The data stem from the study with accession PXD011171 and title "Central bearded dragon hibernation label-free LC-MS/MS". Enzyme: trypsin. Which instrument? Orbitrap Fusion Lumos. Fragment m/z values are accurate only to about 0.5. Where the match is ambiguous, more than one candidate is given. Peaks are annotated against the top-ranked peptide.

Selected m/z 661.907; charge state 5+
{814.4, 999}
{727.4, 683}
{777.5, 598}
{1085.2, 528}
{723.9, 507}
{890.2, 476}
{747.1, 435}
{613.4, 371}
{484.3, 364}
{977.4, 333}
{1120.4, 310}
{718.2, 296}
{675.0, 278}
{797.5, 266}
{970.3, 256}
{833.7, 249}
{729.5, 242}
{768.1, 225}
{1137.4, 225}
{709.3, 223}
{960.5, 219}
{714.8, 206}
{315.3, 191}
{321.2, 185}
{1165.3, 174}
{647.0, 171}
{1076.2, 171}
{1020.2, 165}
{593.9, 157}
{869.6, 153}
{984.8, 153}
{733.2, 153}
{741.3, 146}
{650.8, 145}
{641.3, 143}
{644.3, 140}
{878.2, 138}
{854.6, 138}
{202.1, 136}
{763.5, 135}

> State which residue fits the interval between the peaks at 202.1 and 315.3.
Gap 113.2: leucine or isoleucine (L/I), residue mass 113.1.

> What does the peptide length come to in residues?
Number of residues: 28.

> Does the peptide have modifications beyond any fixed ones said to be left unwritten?
The answer is yes: carbamidomethylation on C17 and carbamidomethylation on C20.

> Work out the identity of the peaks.
321.2: y3 | 484.3: y4 | 613.4: y5 | 727.4: y6 | 814.4: y7 | 977.4: y8 | 1137.4: y9 | 202.1: b2 | 315.3: b3 | 833.7: b15(2+) | 890.2: b16(2+) | 593.9: b16(3+) | 970.3: b17(2+) | 647.0: b17(3+) | 1085.2: b19(2+) | 723.9: b19(3+) | 1165.3: b20(2+) | 709.3: y6-H2O | 797.5: y7-NH3 | 1120.4: y9-NH3 | 768.1: b14-H2O(2+) | 1076.2: b19-H2O(2+)

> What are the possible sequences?
NSLVDKPFAAKEDHLLC[Carbamidomethyl]TEC[Carbamidomethyl]YSNEYSSK [99%]

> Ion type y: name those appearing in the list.
y3, y4, y5, y6, y7, y8 and y9.

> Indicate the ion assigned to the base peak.
You are looking at y7 at m/z 814.4, which corresponds to the last 7 residues (SNEYSSK), charge 1+.

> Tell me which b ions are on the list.
b2, b3, b15, b16, b17, b19 and b20.

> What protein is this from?
Four and a half LIM domains protein 2 (FHL2, A0A6J0STJ7), residues 73 to 100.